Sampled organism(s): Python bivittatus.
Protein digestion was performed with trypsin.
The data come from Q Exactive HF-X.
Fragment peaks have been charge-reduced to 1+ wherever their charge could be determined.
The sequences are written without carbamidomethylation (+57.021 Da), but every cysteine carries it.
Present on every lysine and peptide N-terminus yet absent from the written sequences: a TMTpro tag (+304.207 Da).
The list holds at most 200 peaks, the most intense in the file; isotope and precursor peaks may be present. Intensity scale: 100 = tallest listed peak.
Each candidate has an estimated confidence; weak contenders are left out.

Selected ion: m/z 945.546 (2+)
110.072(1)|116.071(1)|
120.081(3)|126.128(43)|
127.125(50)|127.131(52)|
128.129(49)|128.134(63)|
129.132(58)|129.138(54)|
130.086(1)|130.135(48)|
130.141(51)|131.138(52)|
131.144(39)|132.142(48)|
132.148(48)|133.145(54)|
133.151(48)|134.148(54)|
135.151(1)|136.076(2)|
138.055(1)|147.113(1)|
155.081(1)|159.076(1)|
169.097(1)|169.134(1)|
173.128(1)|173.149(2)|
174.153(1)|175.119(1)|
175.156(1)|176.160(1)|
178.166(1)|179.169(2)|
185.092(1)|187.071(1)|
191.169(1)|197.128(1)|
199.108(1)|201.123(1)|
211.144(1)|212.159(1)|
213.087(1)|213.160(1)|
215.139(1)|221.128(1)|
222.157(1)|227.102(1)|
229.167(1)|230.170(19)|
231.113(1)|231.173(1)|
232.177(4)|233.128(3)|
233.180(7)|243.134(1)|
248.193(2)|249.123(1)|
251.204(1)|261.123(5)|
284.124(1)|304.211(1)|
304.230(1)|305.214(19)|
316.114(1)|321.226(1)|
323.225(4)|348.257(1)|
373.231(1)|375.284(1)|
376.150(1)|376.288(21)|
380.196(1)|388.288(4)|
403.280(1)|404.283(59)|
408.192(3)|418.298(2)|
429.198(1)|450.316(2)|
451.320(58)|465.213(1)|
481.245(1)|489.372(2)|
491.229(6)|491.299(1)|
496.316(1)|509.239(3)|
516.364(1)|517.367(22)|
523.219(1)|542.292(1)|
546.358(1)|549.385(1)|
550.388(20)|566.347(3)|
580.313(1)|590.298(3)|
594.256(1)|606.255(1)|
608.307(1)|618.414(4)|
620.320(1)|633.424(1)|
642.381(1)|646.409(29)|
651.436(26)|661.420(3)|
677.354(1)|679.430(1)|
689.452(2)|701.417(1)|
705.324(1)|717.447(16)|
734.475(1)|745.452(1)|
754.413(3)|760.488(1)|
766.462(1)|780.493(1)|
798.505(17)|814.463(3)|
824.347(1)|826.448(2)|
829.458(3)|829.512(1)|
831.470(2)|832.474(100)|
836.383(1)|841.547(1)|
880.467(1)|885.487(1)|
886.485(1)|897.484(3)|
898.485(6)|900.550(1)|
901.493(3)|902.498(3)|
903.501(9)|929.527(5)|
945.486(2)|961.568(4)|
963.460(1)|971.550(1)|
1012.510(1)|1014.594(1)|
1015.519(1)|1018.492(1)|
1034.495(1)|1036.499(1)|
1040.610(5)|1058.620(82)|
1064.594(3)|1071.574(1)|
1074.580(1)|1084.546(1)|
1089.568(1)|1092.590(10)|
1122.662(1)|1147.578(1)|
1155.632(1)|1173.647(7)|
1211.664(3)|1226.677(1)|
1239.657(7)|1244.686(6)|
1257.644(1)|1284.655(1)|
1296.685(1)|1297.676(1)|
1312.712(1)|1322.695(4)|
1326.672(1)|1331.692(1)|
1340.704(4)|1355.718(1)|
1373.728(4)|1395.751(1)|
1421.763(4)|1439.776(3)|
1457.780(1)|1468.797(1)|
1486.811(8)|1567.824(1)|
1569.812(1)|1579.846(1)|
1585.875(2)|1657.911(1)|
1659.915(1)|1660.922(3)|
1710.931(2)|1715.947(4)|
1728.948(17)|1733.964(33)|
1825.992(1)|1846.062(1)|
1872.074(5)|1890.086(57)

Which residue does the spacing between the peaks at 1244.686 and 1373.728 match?
A gap of 129.042 fits glutamate (E), residue mass 129.043.

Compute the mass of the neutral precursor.
Subtract 1.00728 from the m/z and multiply the result by 2: 1889.077 Da.

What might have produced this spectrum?
1. VLEADPYFTVK (confidence 0.99)

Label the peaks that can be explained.
120.081 (F immonium), 126.128 (tag reporter), 127.125 (tag reporter), 127.131 (tag reporter), 128.129 (tag reporter), 128.134 (tag reporter), 129.132 (tag reporter), 129.138 (tag reporter), 130.135 (tag reporter), 130.141 (tag reporter), 131.138 (tag reporter), 131.144 (tag reporter), 132.142 (tag reporter), 132.148 (tag reporter), 133.145 (tag reporter), 133.151 (tag reporter), 134.148 (tag reporter), 135.151 (tag reporter), 136.076 (Y immonium), 159.076 (int AD-CO), 173.128 (int TV-CO), 185.092 (int DP-CO), 187.071 (int AD), 201.123 (int TV), 213.087 (int DP), 215.139 (int LE-CO), 221.128 (int FT-CO), 231.113 (int FT-H2O), 233.128 (int PY-CO), 243.134 (int LE), 249.123 (int FT), 261.123 (int PY), 284.124 (int ADP), 305.214 (cleaved tag), 316.114 (int EAD), 376.150 (int DPY), 376.288 (a1), 404.283 (b1), 408.192 (int PYF), 429.198 (int LEAD), 451.320 (y1), 489.372 (a2), 509.239 (int PYFT), 517.367 (b2), 523.219 (int DPYF), 550.388 (y2), 608.307 (int PYFTV), 618.414 (a3), 633.424 (y3-H2O), 646.409 (b3), 651.436 (y3), 689.452 (a4), 717.447 (b4), 780.493 (y4-H2O), 798.505 (y4), 814.463 (b5-H2O), 832.474 (b5), 929.527 (b6), 961.568 (y5), 1040.610 (y6-H2O), 1058.620 (y6), 1064.594 (a7), 1074.580 (b7-H2O), 1092.590 (b7), 1155.632 (y7-H2O), 1173.647 (y7), 1211.664 (a8), 1226.677 (y8-H2O), 1239.657 (b8), 1244.686 (y8), 1312.712 (a9), 1322.695 (b9-H2O), 1340.704 (b9), 1355.718 (y9-H2O), 1373.728 (y9), 1421.763 (b10-H2O), 1439.776 (b10), 1468.797 (y10-H2O), 1486.811 (y10), 1890.086 (prec)

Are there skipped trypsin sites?
It has none.

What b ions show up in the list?
b1, b2, b3, b4, b5, b6, b7, b8, b9 and b10.

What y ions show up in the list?
y1, y2, y3, y4, y5, y6, y7, y8, y9 and y10.

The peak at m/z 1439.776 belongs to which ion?
m/z 1439.776 is identified as b10, representing the first 10 residues (VLEADPYFTV), charge 1+.